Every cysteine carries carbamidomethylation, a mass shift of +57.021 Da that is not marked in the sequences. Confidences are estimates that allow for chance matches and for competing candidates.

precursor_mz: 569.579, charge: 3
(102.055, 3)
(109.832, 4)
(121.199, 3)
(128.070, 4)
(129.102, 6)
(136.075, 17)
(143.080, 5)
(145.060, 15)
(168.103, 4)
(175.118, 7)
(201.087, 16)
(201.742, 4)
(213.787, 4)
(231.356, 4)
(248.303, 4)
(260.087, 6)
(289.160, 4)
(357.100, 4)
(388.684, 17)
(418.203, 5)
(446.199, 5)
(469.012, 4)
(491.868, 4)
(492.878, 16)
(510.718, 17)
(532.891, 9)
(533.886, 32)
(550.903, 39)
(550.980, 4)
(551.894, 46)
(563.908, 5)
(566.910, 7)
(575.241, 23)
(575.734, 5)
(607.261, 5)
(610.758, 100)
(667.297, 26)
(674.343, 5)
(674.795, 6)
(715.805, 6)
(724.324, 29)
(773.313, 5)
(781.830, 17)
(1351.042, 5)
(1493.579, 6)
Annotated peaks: 175.118 -> y1 +R; 289.160 -> y2 +N; 418.203 -> y3 +E; 388.684 -> y6^2+ +SRD; 446.199 -> y7^2+ +N(deam); 510.718 -> y8^2+ +E; 575.241 -> y9^2+ +E; 610.758 -> y10^2+ +A; 667.297 -> y11^2+ +L; 724.324 -> y12^2+ +N; 781.830 -> y13^2+ +D; 145.060 -> b2 +SG; 260.087 -> b3 +D; 715.805 -> y12-NH3^2+; 357.100 -> b4-NH3; 201.087 -> internal AE; 102.055 -> imm. E
Shortlist:
#1 SGDNLAEEN(deam)SRDENR [0.99]
PTMs: deamidation on N9; Elemental formula: C64H103N23O32; Intensity explained: 54%; Backbone bonds with an ion: 11 of 14; Source protein: Oxysterol-binding protein-related protein 3 (OSBPL3, Q9H4L5); Protein's organism: Homo sapiens; Precursor neutral mass: 1705.715 Da

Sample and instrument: The sample is from Homo sapiens. Conditions of this sample: material: colorectal tissue, microdissected cells (FFPE); clinical group: cancer. Protease for the digest: trypsin. Fragmentation = HCD.